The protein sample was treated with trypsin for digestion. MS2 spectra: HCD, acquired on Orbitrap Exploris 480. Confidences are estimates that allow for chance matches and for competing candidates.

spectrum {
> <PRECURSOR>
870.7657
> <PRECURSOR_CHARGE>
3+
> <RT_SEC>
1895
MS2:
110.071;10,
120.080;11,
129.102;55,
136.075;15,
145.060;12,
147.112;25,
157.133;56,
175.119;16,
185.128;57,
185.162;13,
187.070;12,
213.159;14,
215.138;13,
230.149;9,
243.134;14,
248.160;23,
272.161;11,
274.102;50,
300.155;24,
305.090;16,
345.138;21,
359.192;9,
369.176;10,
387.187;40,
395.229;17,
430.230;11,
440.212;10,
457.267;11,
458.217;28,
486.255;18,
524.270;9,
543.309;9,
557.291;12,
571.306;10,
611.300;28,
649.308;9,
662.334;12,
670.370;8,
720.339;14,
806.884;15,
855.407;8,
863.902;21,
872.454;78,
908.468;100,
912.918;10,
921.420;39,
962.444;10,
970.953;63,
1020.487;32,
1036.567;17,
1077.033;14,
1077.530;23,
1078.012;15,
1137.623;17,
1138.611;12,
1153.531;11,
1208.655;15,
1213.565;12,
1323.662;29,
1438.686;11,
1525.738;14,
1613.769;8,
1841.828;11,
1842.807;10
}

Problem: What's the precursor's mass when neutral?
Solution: Taking the proton mass 1.00728 off the m/z and then multiplying by 3 gives 2609.275 Da.

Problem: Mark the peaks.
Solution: 908.468 (y8) | 970.953 (y18^2) | 185.128 (b2) | 157.133 (a2) | 129.102 (y1-H2O) | 274.102 (internal SGE) | 387.187 (internal SGEL) | 921.420 (y17^2) | 1020.487 (y19^2) | 1323.662 (y12) | 458.217 (b5) | 611.300 (y5) | 147.112 (y1) | 300.155 (internal GEL) | 1077.530 (y20^2 iso1) | 248.160 (y2) | 345.138 (internal ASGE) | 863.902 (y16^2) | 395.229 (y3) | 1137.623 (y10) | 1036.567 (y9) | 806.884 (y15^2) | 1208.655 (y11) | 1077.033 (y20^2) | 1525.738 (y14) | 213.159 (internal LV) | 243.134 (internal EL) | 215.138 (internal EL-CO) | 185.162 (internal LV-CO) | 662.334 (y12^2) | 145.060 (internal SG) | 1213.565 (y23^2) | 187.070 (internal GE) | 272.161 (b3) | 120.080 (immonium F) | 430.230 (a5) | 1841.828 (y17) | 1438.686 (y13) | 962.444 (y18-NH3^2) | 440.212 (b5-H2O) | 912.918 (y17-NH3^2) | 571.306 (b6) | 524.270 (y4) | 543.309 (a6) | 230.149 (y2-H2O) | 855.407 (y16-NH3^2) | 670.370 (b7)

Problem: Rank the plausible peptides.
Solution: IASGELVVDNSSDDATKPTVSEFTK (0.99)

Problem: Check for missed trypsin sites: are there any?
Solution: There are none.

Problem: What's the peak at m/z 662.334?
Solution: The peak at m/z 662.334 is y12^2: the last 12 residues (DATKPTVSEFTK), charge 2+.